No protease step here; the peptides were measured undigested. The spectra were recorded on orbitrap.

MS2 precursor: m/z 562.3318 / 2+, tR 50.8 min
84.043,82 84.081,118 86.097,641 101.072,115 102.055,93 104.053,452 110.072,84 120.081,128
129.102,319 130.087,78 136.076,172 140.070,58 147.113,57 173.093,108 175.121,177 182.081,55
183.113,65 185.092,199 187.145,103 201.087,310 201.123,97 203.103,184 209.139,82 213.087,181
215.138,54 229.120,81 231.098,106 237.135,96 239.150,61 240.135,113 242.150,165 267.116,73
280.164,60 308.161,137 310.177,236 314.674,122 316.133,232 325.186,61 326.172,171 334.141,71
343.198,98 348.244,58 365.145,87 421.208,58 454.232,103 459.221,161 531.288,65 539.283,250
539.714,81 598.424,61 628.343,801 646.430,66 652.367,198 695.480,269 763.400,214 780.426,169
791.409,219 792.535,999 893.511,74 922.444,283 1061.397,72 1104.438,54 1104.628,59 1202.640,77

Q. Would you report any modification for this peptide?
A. Modifications to report: none.

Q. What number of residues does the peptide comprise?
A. Number of residues: 10.

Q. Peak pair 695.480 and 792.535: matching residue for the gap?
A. Observed 97.055, residue mass 97.053, matched to proline (P).

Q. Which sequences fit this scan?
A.
1. EAMPPPLLKK	very high

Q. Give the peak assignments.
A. 84.043 -> immonium E-H2O, 84.081 -> immonium K-NH3, 86.097 -> immonium L/I, 102.055 -> a1, 104.053 -> immonium M, 129.102 -> y1-H2O, 130.087 -> y1-NH3, 147.113 -> y1, 173.093 -> a2, 201.087 -> b2, 348.244 -> y6^2, 598.424 -> y5, 646.430 -> internal PPPLLK, 695.480 -> y6, 792.535 -> y7

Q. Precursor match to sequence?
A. Calculation gives m/z 562.3308, hence an error of +1.7 ppm.

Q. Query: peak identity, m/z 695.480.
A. m/z 695.480 corresponds to y6, i.e. the last 6 residues (PPLLKK), charge 1+.

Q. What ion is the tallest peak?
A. The m/z 792.535 peak is y7, meaning the last 7 residues (PPPLLKK), charge 1+.